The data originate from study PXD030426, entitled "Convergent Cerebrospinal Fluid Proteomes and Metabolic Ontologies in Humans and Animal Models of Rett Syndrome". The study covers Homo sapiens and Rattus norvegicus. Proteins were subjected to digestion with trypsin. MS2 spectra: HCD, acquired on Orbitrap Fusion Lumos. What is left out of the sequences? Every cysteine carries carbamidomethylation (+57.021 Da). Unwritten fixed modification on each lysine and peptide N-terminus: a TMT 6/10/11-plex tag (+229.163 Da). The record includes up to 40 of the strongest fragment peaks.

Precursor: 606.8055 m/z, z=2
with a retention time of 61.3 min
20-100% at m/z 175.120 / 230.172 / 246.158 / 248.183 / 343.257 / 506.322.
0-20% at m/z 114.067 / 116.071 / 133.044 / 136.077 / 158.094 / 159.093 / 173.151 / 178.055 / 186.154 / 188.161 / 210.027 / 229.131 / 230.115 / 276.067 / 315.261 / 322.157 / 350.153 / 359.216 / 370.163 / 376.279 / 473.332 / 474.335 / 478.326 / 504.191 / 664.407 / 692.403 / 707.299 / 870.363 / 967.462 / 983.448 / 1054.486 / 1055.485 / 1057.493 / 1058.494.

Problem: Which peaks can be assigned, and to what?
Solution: 175.120: y1 | 246.158: y2 | 707.299: y5 | 870.363: y6 | 343.257: b1 | 506.322: b2 | 692.403: b3 | 967.462: b5 | 158.094: y1-17 | 229.131: y2-17 | 504.191: y4-17 | 315.261: a1 | 478.326: a2 | 664.407: a3 | 276.067: internal CD | 322.157: internal YW-28 | 350.153: internal YW | 133.044: immonium C(cam) | 136.077: immonium Y | 159.093: immonium W | 230.172: tag ion

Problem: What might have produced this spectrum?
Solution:
  LYWCDAR (confidence 99%)

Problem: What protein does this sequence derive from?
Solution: Low-density lipoprotein receptor-related protein 1B (LRP1B, Q9NZR2, Homo sapiens), residues 2054 to 2060 (not unique: other genes encoding it, 3).

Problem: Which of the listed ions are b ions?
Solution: b1, b2, b3 and b5.

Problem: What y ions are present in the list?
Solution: y1, y2, y5 and y6.

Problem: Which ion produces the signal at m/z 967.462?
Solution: m/z 967.462 is assigned as b5, that is, the first 5 residues (LYWCD), charge 1+.